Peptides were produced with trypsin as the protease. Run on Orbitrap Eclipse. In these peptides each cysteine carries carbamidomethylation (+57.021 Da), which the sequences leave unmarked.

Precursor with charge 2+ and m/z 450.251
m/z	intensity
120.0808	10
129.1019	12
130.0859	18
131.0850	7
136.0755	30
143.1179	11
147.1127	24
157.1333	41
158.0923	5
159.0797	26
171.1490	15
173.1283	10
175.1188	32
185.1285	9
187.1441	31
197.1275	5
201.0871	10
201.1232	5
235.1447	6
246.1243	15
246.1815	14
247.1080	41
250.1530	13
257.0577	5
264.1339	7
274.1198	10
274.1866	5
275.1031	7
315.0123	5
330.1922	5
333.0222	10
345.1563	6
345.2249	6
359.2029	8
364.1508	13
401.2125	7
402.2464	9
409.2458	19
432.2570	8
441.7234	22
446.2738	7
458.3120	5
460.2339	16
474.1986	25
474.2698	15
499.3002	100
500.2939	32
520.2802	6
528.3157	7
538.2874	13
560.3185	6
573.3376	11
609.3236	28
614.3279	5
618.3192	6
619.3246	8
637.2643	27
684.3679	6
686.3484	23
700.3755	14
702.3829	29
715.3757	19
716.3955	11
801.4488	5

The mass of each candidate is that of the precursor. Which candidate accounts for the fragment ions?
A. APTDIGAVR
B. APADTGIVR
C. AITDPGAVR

C (AITDPGAVR). For the b and y ions, the match counts are 4 for A, 2 for B and 9 for C.

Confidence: 0.99
Peak labels: {"y5+": 499.30, "a2+": 157.13, "y1+": 175.12, "y7+": 715.38, "y5++": 250.15, "b2+": 185.13, "y4+": 402.25, "y3+": 345.22, "y2+": 274.19, "y1-NH3+": 158.09, "y6+": 614.33}